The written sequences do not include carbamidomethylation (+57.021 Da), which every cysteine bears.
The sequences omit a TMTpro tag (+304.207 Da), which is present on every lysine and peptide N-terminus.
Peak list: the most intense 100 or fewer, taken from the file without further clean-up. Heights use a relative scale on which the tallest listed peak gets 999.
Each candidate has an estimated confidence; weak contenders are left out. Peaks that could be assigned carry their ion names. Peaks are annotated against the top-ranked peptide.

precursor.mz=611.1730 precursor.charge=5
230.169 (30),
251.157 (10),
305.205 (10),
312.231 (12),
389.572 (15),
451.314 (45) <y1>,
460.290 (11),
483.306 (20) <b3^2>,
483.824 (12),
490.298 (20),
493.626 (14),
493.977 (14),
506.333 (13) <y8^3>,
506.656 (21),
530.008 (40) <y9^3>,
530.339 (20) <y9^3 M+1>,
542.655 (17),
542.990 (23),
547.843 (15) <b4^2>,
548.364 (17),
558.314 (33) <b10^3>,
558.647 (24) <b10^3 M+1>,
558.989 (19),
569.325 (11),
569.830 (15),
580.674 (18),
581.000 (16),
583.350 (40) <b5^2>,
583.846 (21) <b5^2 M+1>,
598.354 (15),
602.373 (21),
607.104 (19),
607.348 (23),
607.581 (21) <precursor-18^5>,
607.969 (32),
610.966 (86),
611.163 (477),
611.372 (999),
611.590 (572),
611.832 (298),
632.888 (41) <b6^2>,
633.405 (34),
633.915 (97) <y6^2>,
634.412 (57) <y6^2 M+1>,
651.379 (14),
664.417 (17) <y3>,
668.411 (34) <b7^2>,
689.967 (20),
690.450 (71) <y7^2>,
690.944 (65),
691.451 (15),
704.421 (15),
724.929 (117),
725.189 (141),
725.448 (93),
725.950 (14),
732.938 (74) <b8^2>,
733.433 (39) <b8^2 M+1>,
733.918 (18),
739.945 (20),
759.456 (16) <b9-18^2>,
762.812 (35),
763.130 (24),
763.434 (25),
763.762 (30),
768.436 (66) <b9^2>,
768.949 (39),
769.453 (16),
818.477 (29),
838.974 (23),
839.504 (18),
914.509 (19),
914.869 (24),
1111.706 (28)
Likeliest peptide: KLDEAVAEAHLGKLNVK, almost certain, 99%
Precursor error: -10.2 ppm | Matched intensity: 18% | Bonds covered: 11 of 16 | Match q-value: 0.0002 | Order not shown by the fragments: K1-D3, G12-L14, N15-V16

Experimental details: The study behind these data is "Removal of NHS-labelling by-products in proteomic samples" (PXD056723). Species listed for the study: Homo sapiens and Bos taurus. The sample: strain: Expi293; material: cell line tryptic peptides; treatment: Tris quench. The proteins had been digested by trypsin. Instrument = Orbitrap Ascend; fragmentation = HCD.